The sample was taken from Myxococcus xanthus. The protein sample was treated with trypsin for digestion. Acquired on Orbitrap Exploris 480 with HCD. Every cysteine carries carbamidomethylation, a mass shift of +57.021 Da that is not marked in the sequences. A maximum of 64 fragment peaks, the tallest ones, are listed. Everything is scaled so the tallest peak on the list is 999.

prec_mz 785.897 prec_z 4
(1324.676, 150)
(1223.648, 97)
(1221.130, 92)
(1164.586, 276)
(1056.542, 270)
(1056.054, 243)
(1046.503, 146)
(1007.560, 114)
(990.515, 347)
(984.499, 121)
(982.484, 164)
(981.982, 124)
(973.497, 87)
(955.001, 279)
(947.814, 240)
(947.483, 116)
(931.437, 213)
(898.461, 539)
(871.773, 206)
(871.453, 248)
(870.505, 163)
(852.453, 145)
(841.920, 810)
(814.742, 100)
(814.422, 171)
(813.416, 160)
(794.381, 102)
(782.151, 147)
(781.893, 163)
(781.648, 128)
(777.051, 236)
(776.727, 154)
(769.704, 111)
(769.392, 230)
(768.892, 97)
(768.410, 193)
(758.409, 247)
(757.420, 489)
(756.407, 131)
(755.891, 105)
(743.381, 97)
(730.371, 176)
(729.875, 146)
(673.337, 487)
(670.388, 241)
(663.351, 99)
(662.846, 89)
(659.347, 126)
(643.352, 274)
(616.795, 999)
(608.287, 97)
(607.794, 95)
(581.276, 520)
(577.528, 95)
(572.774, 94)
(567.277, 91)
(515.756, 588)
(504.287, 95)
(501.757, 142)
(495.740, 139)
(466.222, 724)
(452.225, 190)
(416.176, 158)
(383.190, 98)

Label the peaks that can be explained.
b4 (416.18); b9^2 (466.22); y10^2 (504.29); b10^2 (515.76); b11^2 (581.28); b12-H2O^2 (607.79); b12-NH3^2 (608.29); b12^2 (616.80); y13^2 (662.85); y13^2 13C (663.35); y7 (670.39); b13^2 (673.34); b14^2 (729.88); b14^2 13C (730.37); y15^2 (755.89); y8 (757.42); precursor-NH3^4 (781.65); precursor-NH3^4 13C (781.89); precursor-NH3^4 13C2 (782.15); b8 (794.38); y16^2 (813.42); y17^2 (841.92); y9 (870.51); y26^3 (871.45); y18^2 (898.46); b9 (931.44); y28^3 (947.48); y28^3 13C (947.81); y19^2 (955.00); y20^2 (990.52); y10 (1007.56); y21^2 (1056.05); y12 (1223.65); y13 (1324.68)

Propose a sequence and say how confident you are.
ATQDIHGAHVMALLGDSVTTDHISPAGNIAK (0.99)

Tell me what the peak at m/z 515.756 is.
At m/z 515.756: b10^2, corresponding to the first 10 residues (ATQDIHGAHV), charge 2+.

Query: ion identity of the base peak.
m/z 616.795 is labelled b12^2, which refers to the first 12 residues (ATQDIHGAHVMA), charge 2+.